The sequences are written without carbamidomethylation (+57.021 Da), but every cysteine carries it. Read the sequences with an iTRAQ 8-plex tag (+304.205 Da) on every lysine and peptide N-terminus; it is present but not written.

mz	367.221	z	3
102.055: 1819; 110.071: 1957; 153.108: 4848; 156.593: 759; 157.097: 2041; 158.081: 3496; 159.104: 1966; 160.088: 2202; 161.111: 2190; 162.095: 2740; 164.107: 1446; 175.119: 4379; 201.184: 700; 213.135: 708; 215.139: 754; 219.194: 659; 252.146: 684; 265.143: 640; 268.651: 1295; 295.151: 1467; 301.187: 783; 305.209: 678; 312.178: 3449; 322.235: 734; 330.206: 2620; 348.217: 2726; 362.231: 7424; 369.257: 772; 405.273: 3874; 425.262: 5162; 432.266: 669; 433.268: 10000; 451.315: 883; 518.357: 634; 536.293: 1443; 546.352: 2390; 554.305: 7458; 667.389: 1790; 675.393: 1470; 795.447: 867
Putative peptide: GALEIHR
Match confidence: 0.99
Chemical formula: C41[13C]7H82N15[15N]O13 | Calculated monoisotopic mass: 1098.6452 Da | Cleavages seen: 6 of 6 | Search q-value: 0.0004 | Protein match: tyrosine--tRNA ligase (PTTT1_LOCUS53556, A0A8J9SJY1) | Species: Phaeodactylum tricornutum | Precursor neutral mass: 1098.641 Da
Peak assignments: 175.119 = y1, 312.178 = y2, 156.593 = y2++, 425.262 = y3, 213.135 = y3++, 554.305 = y4, 667.389 = y5, 362.231 = b1, 433.268 = b2, 546.352 = b3, 675.393 = b4, 295.151 = y2-NH3, 536.293 = y4-H2O, 268.651 = y4-H2O++, 405.273 = a2, 518.357 = a3, 102.055 = imm(E), 110.071 = imm(H)

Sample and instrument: The biological source of the sample is Phaeodactylum tricornutum. Sample details: material: cells. The protease here was trypsin. Which instrument? LTQ Orbitrap Velos.